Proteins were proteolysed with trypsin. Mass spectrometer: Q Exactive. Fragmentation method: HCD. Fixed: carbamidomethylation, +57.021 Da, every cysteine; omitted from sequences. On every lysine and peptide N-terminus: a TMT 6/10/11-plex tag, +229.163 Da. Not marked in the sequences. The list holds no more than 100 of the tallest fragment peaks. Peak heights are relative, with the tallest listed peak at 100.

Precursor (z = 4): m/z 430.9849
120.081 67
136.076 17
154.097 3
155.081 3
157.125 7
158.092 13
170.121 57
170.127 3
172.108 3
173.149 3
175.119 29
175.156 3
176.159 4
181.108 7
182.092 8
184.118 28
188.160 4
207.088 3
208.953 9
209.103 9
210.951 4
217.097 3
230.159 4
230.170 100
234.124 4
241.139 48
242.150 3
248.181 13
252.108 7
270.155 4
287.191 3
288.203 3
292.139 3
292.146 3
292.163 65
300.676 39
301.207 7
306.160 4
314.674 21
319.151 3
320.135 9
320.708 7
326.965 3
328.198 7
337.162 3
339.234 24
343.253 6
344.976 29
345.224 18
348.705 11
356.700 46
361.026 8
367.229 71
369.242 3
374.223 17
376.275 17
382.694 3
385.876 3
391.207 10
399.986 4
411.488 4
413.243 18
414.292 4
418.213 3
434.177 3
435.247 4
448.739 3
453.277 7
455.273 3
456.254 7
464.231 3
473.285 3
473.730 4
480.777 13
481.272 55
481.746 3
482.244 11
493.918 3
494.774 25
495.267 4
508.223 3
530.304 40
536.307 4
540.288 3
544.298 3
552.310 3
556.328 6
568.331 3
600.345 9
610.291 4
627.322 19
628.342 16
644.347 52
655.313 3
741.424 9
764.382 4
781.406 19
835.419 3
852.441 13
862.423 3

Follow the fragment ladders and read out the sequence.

The precursor has m/z 430.9849 and charge 4+, which gives a neutral mass of 1719.910 Da.

y series read C-terminus first; origin at water plus a proton (19.018):
y1 175.119: +156.101 = R
y2 288.203: +113.084 = L/I
y3 345.224: +57.021 = G
y4 473.285: +128.061 = Q
y5 530.304: +57.019 = G
y6 644.347: +114.043 = N
y7 781.406: +137.059 = H
y8 852.441: +71.035 = A
Gap from the last y ion to MH+: 868.48 = unidentified residues

b ions, from the N-terminus, starting at a proton (1.007):
b1 367.229: +366.222 = H with the terminal +229.16
b2 481.272: +114.043 = N
b3 628.342: +147.070 = F
b4 741.424: +113.082 = L/I

b 741.424 plus y 852.441 differs from the neutral mass plus two protons by 128.06 = Q

The matching peptide is HNFLQAHNGQGLR; 1719.912 Da is its calculated mass. The mass differences alone cannot distinguish L from I.

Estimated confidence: 0.99
Annotation:
175.119,y1
288.203,y2
345.224,y3
473.285,y4
530.304,y5
644.347,y6
781.406,y7
391.207,y7^2
852.441,y8
367.229,b1
184.118,b1^2
481.272,b2
241.139,b2^2
628.342,b3
314.674,b3^2
741.424,b4
435.247,b5^2
158.092,y1-NH3
328.198,y3-NH3
455.273,y4-H2O
456.254,y4-NH3
627.322,y6-NH3
764.382,y7-NH3
382.694,y7-NH3^2
835.419,y8-NH3
418.213,y8-NH3^2
482.244,y9-NH3^2
306.160,b3-NH3^2
339.234,a1
453.277,a2
600.345,a3
181.108,internal-AH-CO
209.103,internal-AH
242.150,internal-LQ
252.108,internal-HN
337.162,internal-QAH
120.081,F immonium
230.170,whole tag